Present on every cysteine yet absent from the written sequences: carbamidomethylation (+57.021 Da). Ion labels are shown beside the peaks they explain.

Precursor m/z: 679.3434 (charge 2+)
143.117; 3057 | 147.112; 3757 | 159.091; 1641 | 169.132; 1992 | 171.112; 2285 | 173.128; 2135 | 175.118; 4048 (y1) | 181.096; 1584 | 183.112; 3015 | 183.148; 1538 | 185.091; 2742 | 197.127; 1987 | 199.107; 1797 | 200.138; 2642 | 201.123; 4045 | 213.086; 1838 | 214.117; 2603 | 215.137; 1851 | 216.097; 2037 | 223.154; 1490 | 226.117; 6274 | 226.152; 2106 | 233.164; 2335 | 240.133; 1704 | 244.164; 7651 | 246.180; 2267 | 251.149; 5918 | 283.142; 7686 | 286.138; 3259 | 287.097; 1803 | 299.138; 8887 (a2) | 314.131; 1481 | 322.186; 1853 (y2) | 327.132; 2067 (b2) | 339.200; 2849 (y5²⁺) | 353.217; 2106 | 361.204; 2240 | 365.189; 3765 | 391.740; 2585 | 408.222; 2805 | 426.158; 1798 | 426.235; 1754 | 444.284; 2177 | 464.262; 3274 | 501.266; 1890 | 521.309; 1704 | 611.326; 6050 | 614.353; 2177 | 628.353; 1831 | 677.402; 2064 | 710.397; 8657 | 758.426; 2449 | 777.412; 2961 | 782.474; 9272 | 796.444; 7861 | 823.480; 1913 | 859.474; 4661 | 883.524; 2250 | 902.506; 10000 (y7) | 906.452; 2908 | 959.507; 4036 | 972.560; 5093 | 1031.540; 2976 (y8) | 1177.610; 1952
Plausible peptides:
* YYEPQLLEFR (near certain, 99%)
Modifications: none; Formula: C65H92N14O18; Monoisotopic mass: 1356.6714 Da; Precursor mass error: +0.6 ppm; Bond coverage: 5 of 9; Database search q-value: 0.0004

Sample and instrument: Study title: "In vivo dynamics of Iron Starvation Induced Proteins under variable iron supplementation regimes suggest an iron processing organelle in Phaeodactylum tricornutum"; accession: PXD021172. Sample species: Phaeodactylum tricornutum. The sample was digested using trypsin. These spectra were measured on Q Exactive Plus.